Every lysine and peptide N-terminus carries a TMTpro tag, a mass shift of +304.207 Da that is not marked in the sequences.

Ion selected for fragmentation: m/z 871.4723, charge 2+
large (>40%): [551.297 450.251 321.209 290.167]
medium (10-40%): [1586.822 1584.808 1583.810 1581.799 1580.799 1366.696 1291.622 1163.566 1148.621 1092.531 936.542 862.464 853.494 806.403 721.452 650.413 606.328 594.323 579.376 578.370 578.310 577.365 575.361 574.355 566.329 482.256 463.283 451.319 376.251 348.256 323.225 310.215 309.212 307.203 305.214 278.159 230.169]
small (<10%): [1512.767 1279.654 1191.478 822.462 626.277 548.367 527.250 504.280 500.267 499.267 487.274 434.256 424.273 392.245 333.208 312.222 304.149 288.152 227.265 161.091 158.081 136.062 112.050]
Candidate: ASMPDNTAAQK
Chance of being right: 0.99
Calculated mass: 1740.9326 Da; Matched intensity: 33%; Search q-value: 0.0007; Residues the ladder does not order: P4-D5, N6-T7
Peaks accounted for: 305.214 tag ion, 348.256 a1, 376.251 b1, 451.319 y1, 463.283 b2, 566.329 a3, 579.376 y2, 594.323 b3, 650.413 y3, 721.452 y4, 806.403 b5, 862.464 precursor-H2O(2+), 936.542 y6, 1092.531 b8, 1148.621 y8, 1163.566 b9, 1279.654 y9, 1291.622 b10, 1366.696 y10

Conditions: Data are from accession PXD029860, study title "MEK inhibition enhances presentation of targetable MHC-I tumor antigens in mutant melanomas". The biological material was derived from Homo sapiens. Experimental condition: strain: SK-MEL-28; material: melanoma cells. Enzymatic digestion was performed using trypsin. The peptide ions were fragmented by HCD; the mass spectrometer was Orbitrap Exploris 480.